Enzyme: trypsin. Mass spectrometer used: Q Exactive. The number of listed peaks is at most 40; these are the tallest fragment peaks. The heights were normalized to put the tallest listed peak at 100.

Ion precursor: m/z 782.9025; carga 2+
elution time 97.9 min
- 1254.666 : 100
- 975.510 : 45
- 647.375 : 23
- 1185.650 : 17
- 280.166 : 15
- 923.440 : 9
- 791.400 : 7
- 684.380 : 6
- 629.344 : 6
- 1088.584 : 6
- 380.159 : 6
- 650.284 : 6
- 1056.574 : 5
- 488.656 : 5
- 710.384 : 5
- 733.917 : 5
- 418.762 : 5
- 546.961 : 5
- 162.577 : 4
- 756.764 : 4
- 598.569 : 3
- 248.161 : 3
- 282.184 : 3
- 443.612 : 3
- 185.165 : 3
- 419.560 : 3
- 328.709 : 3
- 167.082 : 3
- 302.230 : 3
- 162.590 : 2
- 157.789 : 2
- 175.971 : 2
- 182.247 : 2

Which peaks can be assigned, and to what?
248.161 (y2), 647.375 (y7), 975.510 (y10), 1088.584 (y11), 1185.650 (y12), 380.159 (b3), 1254.666 (y13-H3PO4), 684.380 (y14-H3PO4++), 282.184 (b3-H3PO4), 185.165 (a2), 733.917 (prec-H3PO4++)

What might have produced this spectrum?
1. VLS(ph)PIDNVGAATVTK (0.99)